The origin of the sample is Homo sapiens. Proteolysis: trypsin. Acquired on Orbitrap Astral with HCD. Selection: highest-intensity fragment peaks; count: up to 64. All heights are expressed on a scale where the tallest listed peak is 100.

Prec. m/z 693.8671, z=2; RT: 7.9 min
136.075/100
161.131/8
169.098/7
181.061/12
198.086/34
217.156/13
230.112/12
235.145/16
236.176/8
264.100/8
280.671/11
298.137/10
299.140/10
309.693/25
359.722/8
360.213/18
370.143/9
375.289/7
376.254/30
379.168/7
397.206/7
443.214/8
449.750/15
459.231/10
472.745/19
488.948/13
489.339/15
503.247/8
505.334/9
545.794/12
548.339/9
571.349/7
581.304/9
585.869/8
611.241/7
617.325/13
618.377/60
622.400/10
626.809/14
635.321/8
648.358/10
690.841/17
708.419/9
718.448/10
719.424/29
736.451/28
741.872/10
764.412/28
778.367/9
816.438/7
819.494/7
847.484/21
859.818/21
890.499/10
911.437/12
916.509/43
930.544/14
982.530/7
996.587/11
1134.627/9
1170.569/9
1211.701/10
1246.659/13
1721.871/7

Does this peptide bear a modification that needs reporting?
Yes, a TMTpro tag on the N-terminus and carbamidomethylation on C6.

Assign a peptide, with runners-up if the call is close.
[TMTpro]-AIETQC[Carbamidomethyl]YVV (prob. 0.99)

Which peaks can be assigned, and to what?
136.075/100 [imm. Y]
161.131/8 [?]
169.098/7 [?]
181.061/12 [?]
198.086/34 [?]
217.156/13 [y2+]
230.112/12 [?]
235.145/16 [?]
236.176/8 [?]
264.100/8 [?]
280.671/11 [?]
298.137/10 [?]
299.140/10 [?]
309.693/25 [?]
359.722/8 [?]
360.213/18 [?]
370.143/9 [?]
375.289/7 [?]
376.254/30 [b1+]
379.168/7 [?]
397.206/7 [?]
443.214/8 [?]
449.750/15 [?]
459.231/10 [?]
472.745/19 [?]
488.948/13 [?]
489.339/15 [b2+]
503.247/8 [?]
505.334/9 [?]
545.794/12 [?]
548.339/9 [?]
571.349/7 [?]
581.304/9 [?]
585.869/8 [?]
611.241/7 [?]
617.325/13 [?]
618.377/60 [b3+]
622.400/10 [?]
626.809/14 [?]
635.321/8 [?]
648.358/10 [?]
690.841/17 [?]
708.419/9 [?]
718.448/10 [?]
719.424/29 [b4+]
736.451/28 [?]
741.872/10 [?]
764.412/28 [?]
778.367/9 [?]
816.438/7 [?]
819.494/7 [a5+]
847.484/21 [b5+]
859.818/21 [?]
890.499/10 [?]
911.437/12 [?]
916.509/43 [?]
930.544/14 [?]
982.530/7 [?]
996.587/11 [?]
1134.627/9 [?]
1170.569/9 [b7+]
1211.701/10 [?]
1246.659/13 [?]
1721.871/7 [?]

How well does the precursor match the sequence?
m/z (calc) = 693.8665; error = +0.8 ppm.

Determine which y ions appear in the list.
y2.

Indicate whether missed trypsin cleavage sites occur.
No.

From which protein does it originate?
Deaminated glutathione amidase (NIT1, Q86X76), residues 246 to 254.